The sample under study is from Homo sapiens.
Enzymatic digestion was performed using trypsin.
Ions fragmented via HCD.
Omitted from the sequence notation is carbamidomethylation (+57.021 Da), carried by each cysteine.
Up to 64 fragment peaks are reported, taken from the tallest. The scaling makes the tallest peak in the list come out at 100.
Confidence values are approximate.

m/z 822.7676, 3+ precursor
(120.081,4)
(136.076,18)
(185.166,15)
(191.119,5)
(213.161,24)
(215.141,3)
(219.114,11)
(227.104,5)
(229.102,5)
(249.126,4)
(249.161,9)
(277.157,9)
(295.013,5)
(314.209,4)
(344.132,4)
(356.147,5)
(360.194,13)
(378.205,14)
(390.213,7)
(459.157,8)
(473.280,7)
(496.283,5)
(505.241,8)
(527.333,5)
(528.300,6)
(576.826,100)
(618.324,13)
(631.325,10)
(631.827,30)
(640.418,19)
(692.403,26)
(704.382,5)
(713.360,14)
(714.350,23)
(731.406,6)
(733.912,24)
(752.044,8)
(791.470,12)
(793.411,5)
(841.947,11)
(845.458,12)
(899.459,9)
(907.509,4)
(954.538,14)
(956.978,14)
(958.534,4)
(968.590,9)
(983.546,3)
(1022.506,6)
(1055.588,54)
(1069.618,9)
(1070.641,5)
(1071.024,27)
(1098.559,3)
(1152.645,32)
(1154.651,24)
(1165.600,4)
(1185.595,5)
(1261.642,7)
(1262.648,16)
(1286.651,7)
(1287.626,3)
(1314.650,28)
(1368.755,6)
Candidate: GTRLVLPMDDSEPPLNLLDNTR
Match confidence: 99%
Runners-up: none
PTMs: none
Elemental formula: C105H176N30O36S
Calculated monoisotopic mass: 2465.2584 Da
Error: +9.1 ppm
Explained intensity: 40%
Bond coverage: 13 of 21
Residues the ladder does not order: G1-V5, P7-D9, N20-R22
Peaks accounted for: 576.826 y10++; 1055.588 y9; 1152.645 y10; 1314.650 b12; 640.418 b6; 618.324 y5; 845.458 y7; 505.241 y4; 459.157 PMDD internal; 390.213 y3; 1286.651 a12; 731.406 y6; 528.300 y9++; 527.333 b5; 1185.595 b11; 958.534 y8; 344.132 PMD internal; 983.546 b9; 1098.559 b10